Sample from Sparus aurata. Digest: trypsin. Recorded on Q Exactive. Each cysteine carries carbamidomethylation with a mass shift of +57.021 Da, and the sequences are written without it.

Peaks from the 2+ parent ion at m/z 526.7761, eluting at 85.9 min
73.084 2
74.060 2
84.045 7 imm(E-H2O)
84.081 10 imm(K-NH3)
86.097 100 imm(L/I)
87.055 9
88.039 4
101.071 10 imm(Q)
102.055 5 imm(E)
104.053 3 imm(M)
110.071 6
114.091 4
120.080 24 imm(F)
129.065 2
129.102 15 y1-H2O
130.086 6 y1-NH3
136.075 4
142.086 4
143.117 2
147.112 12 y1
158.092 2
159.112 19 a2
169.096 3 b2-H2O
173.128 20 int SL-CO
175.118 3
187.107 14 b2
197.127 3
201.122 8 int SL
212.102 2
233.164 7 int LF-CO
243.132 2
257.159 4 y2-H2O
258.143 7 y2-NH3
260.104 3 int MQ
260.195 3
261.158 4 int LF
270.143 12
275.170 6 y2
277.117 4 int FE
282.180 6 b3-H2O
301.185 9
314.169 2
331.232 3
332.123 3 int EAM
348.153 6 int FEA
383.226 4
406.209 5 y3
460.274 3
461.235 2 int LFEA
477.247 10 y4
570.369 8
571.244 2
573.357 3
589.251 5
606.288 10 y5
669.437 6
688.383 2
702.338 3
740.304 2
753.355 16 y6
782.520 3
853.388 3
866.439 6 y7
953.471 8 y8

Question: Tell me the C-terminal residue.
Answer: Lysine, symbol K.

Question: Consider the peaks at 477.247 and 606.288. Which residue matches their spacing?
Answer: The distance between the peaks is 129.041, which fits the residue mass of glutamate (E), 129.043.

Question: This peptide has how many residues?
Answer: A total of 9 residues.

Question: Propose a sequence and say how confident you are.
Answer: VSLFEAMQK
ID confidence: 99%
Other candidates: nothing close
Probable second peptide in the scan: DTRESLNADLEALK, charge 3, m/z 525.61; its peaks: y2 260.195, y3 331.232, y4 460.274, y5 573.357, b5 589.251, y6 688.383, b6 702.338